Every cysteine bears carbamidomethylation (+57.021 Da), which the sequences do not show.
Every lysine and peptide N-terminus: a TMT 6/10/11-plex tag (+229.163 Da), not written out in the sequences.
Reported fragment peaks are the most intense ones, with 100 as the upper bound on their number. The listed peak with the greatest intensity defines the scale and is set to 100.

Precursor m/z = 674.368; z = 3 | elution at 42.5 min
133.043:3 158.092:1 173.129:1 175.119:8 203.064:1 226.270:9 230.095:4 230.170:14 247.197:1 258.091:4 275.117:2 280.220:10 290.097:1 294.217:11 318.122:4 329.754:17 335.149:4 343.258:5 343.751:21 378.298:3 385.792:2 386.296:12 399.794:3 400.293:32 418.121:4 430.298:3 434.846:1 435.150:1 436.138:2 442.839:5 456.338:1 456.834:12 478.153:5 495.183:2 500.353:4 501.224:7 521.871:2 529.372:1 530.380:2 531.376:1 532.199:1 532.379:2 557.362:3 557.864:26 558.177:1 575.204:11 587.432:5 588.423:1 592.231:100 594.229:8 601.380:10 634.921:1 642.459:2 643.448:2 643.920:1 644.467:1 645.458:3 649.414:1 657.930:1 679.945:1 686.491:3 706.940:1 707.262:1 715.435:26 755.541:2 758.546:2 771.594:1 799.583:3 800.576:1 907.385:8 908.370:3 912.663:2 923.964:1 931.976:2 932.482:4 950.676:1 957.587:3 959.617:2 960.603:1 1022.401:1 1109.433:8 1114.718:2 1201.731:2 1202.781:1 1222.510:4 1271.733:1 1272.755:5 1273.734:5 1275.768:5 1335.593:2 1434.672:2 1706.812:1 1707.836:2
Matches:
1) KVLISDSLDPCCR	0.99
Modified residues: only the fixed ones | Formula: C80[13C]8H151N21[15N]2O26S2 | Theoretical neutral mass: 2020.0851 Da | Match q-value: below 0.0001 | Taxon: Homo sapiens | Observed mass: 2020.082 Da
Explained peaks: 175.119 y1, 335.149 y2, 495.183 y3, 592.231 y4, 707.262 y5, 907.385 y7, 1022.401 y8, 1109.433 y9, 1222.510 y10, 1335.593 y11, 1434.672 y12, 587.432 b1, 294.217 b1(2+), 686.491 b2, 343.751 b2(2+), 799.583 b3, 400.293 b3(2+), 912.663 b4, 456.834 b4(2+), 500.353 b5(2+), 1114.718 b6, 557.864 b6(2+), 601.380 b7(2+), 657.930 b8(2+), 715.435 b9(2+), 158.092 y1-NH3, 318.122 y2-NH3, 478.153 y3-NH3, 575.204 y4-NH3, 649.414 b8-NH3(2+), 771.594 a3, 203.064 internal SD, 230.095 internal PC-CO, 258.091 internal PC, 290.097 internal SDS, 418.121 internal PCC, 133.043 immonium C(cam), 230.170 whole tag

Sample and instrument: Taxonomy: Homo sapiens. Sample conditions: strain: SaOS-2; material: osteosarcoma cells; tmt mix: MST4 overexpression and empty vector control, three replicates each. For digestion, trypsin was used. Instrument: Orbitrap Fusion, HCD.